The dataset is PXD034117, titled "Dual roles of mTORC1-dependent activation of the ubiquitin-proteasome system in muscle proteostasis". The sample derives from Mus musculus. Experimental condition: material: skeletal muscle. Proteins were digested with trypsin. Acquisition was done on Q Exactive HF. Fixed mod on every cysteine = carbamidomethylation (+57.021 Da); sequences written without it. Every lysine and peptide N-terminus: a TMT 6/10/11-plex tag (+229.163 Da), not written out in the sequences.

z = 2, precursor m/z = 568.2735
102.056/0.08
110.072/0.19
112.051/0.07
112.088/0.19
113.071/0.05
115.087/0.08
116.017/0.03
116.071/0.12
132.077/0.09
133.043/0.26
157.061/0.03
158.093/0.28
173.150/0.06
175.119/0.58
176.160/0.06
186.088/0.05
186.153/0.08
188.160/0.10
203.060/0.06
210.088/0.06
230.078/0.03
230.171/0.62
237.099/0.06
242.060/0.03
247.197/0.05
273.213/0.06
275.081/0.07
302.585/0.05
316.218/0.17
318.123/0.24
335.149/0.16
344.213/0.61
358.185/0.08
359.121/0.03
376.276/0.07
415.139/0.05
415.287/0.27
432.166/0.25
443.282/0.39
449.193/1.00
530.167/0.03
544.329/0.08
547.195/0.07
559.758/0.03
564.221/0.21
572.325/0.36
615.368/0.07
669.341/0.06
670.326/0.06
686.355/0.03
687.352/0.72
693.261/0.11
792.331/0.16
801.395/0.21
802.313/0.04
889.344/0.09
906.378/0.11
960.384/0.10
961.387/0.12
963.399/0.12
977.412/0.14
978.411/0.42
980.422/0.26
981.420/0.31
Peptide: NVEDNCR [high]
Modified residues: only the fixed ones; Chemical formula: C41[13C]4H75N14[15N]O17S; Error: +3.0 ppm; Explained intensity: 68%; Cleavages seen: 6 of 6; Source protein: Thrombospondin-3 (Thbs3, Q05895)
Labelled peaks:
ion	m/z
y1	175.119
y2	335.149
y3	449.193
y4	564.221
y5	693.261
y6	792.331
b1	344.213
b2	443.282
b3	572.325
b4	687.352
b5	801.395
y1-NH3	158.093
y2-NH3	318.123
y3-NH3	432.166
y4-NH3	547.195
b4-H2O	669.341
b4-NH3	670.326
a1	316.218
a2	415.287
a3	544.329
precursor-NH3 2+	559.758
internal DN	230.078
internal NC	275.081
internal EDN	359.121
E immonium	102.056
R-NH3 immonium	112.088
C(cam) immonium	133.043
intact tag	230.171